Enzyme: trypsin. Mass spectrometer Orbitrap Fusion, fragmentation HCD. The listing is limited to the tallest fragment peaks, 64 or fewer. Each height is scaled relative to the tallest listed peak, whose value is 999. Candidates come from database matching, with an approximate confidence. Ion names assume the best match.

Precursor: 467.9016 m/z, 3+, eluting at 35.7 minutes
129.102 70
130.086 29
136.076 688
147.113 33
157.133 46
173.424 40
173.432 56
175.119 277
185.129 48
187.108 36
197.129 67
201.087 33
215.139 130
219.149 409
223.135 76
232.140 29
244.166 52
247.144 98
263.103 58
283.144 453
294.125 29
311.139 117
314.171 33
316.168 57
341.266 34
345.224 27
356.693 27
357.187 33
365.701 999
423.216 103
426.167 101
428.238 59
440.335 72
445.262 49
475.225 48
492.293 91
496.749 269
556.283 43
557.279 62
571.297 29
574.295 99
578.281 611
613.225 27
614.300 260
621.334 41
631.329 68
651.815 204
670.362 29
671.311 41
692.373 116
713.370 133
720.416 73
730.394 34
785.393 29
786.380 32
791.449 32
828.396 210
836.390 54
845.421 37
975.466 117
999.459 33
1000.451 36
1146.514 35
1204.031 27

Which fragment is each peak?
[(365.701, "y6++"), (136.076, "immonium Y"), (578.281, "y9++"), (283.144, "int FY-CO"), (219.149, "a2"), (175.119, "y1"), (496.749, "y8++"), (828.396, "b7"), (651.815, "y10++"), (713.370, "y6-NH3"), (311.139, "int FY"), (975.466, "y8-NH3"), (423.216, "y7++"), (426.167, "int YFD"), (247.144, "b2"), (223.135, "y3++"), (631.329, "y5"), (557.279, "b4"), (428.238, "y3-NH3"), (263.103, "int FD"), (316.168, "y5++"), (445.262, "y3"), (845.421, "y7"), (730.394, "y6"), (357.187, "y6-NH3++"), (356.693, "y6-H2O++")]

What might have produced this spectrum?
VFYFDVGENRR (99%)

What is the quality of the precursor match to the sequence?
The m/z should be 467.9018 in theory, so the error is -0.5 ppm.

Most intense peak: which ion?
The signal at m/z 365.701 corresponds to y6++, namely the last 6 residues (VGENRR), charge 2+.

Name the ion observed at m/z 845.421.
Ion y7 is the peak at m/z 845.421: the last 7 residues (DVGENRR), charge 1+.

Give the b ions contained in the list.
b2, b4 and b7.